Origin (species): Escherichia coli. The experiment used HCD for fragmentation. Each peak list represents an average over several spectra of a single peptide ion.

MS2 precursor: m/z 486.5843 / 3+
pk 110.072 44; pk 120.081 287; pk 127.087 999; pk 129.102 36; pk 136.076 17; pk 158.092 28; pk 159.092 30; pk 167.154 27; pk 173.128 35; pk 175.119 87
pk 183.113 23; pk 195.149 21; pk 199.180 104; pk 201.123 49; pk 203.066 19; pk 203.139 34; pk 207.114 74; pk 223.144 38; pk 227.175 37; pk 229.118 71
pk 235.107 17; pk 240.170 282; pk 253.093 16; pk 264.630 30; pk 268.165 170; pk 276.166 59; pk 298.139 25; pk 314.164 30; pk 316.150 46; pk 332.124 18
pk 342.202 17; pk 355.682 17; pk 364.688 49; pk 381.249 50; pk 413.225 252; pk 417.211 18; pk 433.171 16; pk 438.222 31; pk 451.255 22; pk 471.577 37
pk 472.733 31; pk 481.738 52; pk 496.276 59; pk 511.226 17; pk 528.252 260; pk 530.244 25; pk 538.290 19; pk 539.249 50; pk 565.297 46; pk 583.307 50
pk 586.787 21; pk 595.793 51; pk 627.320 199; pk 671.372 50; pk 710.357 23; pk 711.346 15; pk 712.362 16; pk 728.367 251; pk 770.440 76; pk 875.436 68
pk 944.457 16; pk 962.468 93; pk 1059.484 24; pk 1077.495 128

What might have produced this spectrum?
(cam)-PLLDSFTVDHTR
Match probability: 0.99
Other possibilities: none close

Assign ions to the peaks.
110.07 immonium H | 120.08 immonium F | 127.09 a1 | 158.09 y1-NH3 | 173.13 int(TV-CO) | 175.12 y1 | 183.11 int(TV-H2O) | 199.18 int(LL-CO) | 201.12 int(TV) | 203.07 int(DS) | 207.11 y3(2+) | 227.18 int(LL) | 229.12 int(LD) | 235.11 int(SF) | 240.17 a2 | 253.09 int(DH) | 264.63 y4(2+) | 268.17 b2 | 276.17 y2 | 298.14 int(LDS-H2O) | 314.16 y5(2+) | 316.15 int(LDS) | 342.20 int(LLD) | 355.68 y6-H2O(2+) | 364.69 y6(2+) | 381.25 b3 | 413.23 y3 | 438.22 y7(2+) | 472.73 y8-H2O(2+) | 481.74 y8(2+) | 496.28 b4 | 511.23 y4-NH3 | 528.25 y4 | 530.24 y9-H2O(2+) | 539.25 y9(2+) | 565.30 b5-H2O | 583.31 b5 | 586.79 y10-H2O(2+) | 595.79 y10(2+) | 627.32 y5 | 710.36 y6-H2O | 711.35 y6-NH3 | 712.36 b6-H2O | 728.37 y6 | 875.44 y7 | 944.46 y8-H2O | 962.47 y8 | 1059.48 y9-H2O | 1077.50 y9

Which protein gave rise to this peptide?
S-ribosylhomocysteine lyase (luxS, P45578), residues 2 to 13.

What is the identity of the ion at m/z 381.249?
m/z 381.249 is assigned as b3, that is, the first 3 residues (PLL), charge 1+.

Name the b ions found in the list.
b2, b3, b4 and b5.